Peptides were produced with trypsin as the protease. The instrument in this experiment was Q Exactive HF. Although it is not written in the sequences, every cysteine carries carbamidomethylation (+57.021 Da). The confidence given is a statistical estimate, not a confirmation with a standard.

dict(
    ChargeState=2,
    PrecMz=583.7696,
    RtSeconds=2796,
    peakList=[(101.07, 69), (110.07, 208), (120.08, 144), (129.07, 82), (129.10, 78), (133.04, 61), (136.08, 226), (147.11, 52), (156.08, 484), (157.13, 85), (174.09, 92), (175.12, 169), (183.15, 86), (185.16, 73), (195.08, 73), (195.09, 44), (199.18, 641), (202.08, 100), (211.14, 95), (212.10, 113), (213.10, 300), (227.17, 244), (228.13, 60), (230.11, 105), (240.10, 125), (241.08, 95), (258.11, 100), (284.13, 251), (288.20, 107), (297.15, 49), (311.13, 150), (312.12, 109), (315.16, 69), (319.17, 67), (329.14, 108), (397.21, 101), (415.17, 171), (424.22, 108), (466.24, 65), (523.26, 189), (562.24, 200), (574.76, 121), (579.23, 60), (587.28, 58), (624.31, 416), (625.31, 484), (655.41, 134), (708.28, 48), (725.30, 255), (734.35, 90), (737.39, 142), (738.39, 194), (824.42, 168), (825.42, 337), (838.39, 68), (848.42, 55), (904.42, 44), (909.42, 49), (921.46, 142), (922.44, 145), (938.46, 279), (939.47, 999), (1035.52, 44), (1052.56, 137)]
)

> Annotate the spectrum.
156.08: y1 +H | 213.10: y2 +G | 284.13: y3 +A | 415.17: y4 +M | 562.24: y5 +F | 725.30: y6 +Y | 838.39: y7 +I | 909.42: y8 +A | 258.11: b2 +QE | 329.14: b3 +A | 195.09: y2-H2O | 240.10: b2-H2O | 241.08: b2-NH3 | 311.13: b3-H2O | 312.12: b3-NH3 | 424.22: b4-H2O | 587.28: b5-H2O | 734.35: b6-H2O | 101.07: a1 | 230.11: a2 | 574.76: p-H2O 2+ | 110.07: imm. H | 120.08: imm. F | 136.08: imm. Y

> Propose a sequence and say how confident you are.
QEAIYFMAGH - secure

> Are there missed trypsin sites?
No.

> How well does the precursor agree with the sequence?
Against the calculated m/z of 583.7686, the error is +1.7 ppm.

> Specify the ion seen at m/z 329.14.
m/z 329.14 is b3: the first 3 residues (QEA), charge 1+.

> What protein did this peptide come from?
Endoplasmin-like (LOC116304863, A0A6P8IX34, Actinia tenebrosa), residues 571 to 580.